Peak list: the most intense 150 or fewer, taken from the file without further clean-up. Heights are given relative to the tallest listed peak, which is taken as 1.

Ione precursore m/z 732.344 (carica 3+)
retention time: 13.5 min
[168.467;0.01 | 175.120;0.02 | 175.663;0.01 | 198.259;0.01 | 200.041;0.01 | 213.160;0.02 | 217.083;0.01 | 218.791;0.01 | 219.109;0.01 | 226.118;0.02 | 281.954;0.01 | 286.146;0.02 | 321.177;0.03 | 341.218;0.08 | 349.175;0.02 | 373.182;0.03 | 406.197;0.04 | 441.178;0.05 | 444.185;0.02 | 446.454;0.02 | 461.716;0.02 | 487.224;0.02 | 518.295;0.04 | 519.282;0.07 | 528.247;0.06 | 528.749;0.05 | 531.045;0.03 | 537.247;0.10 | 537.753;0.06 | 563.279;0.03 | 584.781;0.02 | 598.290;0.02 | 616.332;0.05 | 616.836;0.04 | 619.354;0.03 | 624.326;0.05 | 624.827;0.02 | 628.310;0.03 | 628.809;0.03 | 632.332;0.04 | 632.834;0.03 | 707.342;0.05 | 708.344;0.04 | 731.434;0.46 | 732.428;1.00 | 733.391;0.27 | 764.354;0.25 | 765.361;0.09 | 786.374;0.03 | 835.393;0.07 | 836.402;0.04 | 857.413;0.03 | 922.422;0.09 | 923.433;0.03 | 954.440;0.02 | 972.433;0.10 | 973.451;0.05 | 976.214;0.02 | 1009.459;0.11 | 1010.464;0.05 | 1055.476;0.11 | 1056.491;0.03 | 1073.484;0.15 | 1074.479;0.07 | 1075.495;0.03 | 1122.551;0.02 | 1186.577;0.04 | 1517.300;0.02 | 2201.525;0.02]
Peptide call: ESRPQTSADTISSAGGSNQSSK
Certainty: 0.99
Elemental formula: C85H143N29O39
Intensity explained: 42%
Cleavages seen: 14 of 21
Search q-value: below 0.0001
Observed mass: 2194.010 Da
Order not fixed by the main ion series: E1-S2, P4-Q5, T6-S7, G16-S17, N18-Q19, S20-K22
Peaks accounted for: y3 321.177, y5 563.279, y7 707.342, y8 764.354, y9 835.393, y10 922.422, y10(2+) 461.716, y11 1009.459, y12 1122.551, b2 217.083, b3 373.182, b5 598.290, b7 786.374, b8 857.413, b9 972.433, b10 1073.484, b10(2+) 537.247, b11 1186.577, b9-H2O 954.440, b10-H2O 1055.476, b10-H2O(2+) 528.247, b11-H2O(2+) 584.781, b12-H2O(2+) 628.310, internal-PQ 226.118, b10-H2O(2+)+i 528.749, b10(2+)+i 537.753, b12-H2O(2+)+i 628.809, y7+i 708.344, y8+i 765.361, y9+i 836.402, y10+i 923.433, y11+i 1010.464, b10+i 1074.479

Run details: enzyme=trypsin. Fragmentation | HCD.